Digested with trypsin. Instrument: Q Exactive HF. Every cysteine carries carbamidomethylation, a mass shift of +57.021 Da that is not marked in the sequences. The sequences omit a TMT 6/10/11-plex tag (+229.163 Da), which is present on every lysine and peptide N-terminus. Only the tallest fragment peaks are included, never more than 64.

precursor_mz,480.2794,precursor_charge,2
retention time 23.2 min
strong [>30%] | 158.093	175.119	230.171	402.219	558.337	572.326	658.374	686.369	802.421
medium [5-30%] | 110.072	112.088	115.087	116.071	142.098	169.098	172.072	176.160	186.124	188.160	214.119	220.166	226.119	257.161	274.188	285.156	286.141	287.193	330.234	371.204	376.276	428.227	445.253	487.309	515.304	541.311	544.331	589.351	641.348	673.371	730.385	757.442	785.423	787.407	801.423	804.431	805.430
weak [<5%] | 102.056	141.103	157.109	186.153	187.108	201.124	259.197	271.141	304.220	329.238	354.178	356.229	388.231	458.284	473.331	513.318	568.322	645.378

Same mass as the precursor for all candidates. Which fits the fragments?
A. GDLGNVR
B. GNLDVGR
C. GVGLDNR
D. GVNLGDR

The answer is A. Matching b and y ions: 11 for A, 4 for B, 4 for C and 4 for D.

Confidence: 0.99
Fragment ions:
y1	175.119
y5	558.337
b2	402.219
b4	572.326
b5	686.369
whole tag	230.171
a5	658.374
y1-NH3	158.093
b3	515.304
imm R-NH3	112.088
y2-NH3	257.161
y4	445.253
y3-NH3	371.204
LGN internal	285.156
y6	673.371
GN internal	172.072
y2	274.188
NV-CO internal	186.124
b1	287.193
a3	487.309
y5-NH3	541.311
a4	544.331
NV internal	214.119
DLG internal	286.141
y4-NH3	428.227
GNV internal	271.141
y1-H2O	157.109
y3	388.231
a1	259.197